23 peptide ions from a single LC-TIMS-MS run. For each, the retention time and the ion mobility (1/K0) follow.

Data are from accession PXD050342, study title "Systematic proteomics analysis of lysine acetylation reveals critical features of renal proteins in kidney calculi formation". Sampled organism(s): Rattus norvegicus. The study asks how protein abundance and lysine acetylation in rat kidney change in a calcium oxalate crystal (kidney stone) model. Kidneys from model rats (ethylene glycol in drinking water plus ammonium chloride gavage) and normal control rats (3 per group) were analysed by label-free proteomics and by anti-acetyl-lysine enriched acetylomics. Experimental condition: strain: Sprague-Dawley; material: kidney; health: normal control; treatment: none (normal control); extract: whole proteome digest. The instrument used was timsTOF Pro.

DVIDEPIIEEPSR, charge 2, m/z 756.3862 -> 1/K0 1.048, RT 51.6 min
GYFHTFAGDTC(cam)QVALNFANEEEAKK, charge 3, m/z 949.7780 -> 1/K0 1.140, RT 61.2 min
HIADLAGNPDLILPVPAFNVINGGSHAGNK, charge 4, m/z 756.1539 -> 1/K0 1.028, RT 78.6 min
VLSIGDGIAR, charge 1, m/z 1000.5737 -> 1/K0 1.332, RT 40.1 min
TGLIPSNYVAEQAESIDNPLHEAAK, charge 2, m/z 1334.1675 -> 1/K0 1.354, RT 68.9 min
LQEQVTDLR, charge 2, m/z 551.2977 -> 1/K0 0.925, RT 23.9 min
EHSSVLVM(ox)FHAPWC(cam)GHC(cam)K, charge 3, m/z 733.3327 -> 1/K0 0.932, RT 47.4 min
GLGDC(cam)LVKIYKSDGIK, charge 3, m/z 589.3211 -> 1/K0 0.876, RT 55.6 min
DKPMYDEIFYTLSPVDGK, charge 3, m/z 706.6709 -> 1/K0 0.884, RT 78.1 min
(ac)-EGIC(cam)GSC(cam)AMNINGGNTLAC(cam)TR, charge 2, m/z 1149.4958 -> 1/K0 1.249, RT 54.6 min
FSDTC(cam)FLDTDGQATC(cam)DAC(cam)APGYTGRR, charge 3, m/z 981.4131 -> 1/K0 1.030, RT 47.7 min
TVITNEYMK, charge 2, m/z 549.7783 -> 1/K0 0.937, RT 27.4 min
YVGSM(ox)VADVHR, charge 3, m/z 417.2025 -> 1/K0 0.771, RT 13.7 min
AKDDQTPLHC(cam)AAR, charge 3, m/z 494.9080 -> 1/K0 0.830, RT 8.0 min
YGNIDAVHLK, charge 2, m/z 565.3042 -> 1/K0 0.931, RT 29.0 min
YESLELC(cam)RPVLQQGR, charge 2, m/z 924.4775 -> 1/K0 1.156, RT 43.1 min
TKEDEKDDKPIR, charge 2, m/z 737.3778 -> 1/K0 1.007, RT 6.3 min
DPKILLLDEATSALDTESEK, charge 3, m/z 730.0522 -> 1/K0 0.923, RT 71.3 min
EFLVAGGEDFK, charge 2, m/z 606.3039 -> 1/K0 0.954, RT 50.2 min
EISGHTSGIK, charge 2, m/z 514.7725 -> 1/K0 0.893, RT 7.8 min
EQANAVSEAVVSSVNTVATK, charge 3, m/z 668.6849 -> 1/K0 0.993, RT 57.4 min
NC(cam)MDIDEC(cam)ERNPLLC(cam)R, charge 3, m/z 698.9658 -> 1/K0 0.893, RT 41.4 min
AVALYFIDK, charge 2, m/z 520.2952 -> 1/K0 0.845, RT 59.6 min